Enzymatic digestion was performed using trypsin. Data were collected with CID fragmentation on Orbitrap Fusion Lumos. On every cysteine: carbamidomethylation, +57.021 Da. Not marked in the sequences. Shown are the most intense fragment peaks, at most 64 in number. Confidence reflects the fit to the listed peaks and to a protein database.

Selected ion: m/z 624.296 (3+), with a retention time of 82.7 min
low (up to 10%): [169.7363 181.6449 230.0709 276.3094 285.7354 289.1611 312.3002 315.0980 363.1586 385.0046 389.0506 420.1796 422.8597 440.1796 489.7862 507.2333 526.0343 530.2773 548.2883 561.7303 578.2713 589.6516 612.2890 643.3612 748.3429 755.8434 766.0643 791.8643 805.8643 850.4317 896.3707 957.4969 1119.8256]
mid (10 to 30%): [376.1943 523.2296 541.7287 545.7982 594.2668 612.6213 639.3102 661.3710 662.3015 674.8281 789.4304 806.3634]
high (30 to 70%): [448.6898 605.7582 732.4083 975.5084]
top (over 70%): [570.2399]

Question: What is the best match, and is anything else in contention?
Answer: LFTWLAGWGNMAM[Oxidation]SGGR (probable, 95%)

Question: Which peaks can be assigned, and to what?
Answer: 289.16 is y3, 363.16 is y7++, 376.19 is y4, 420.18 is y8++, 440.18 is y9-NH3++, 448.69 is y9++, 523.23 is y5, 530.28 is b4-H2O, 541.73 is y10++, 548.29 is b4, 561.73 is y11-NH3++, 570.24 is y11++, 594.27 is y6, 605.76 is y12++, 643.36 is b5-H2O, 661.37 is b5, 662.30 is y13++, 732.41 is b6, 789.43 is b7, 805.86 is y15++, 806.36 is y15++ iso1, 896.37 is y9, 957.50 is b8-H2O, 975.51 is b8

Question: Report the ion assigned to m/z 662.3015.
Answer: For m/z 662.3015, the assignment is y13++: the last 13 residues (LAGWGNMAMSGGR), charge 2+.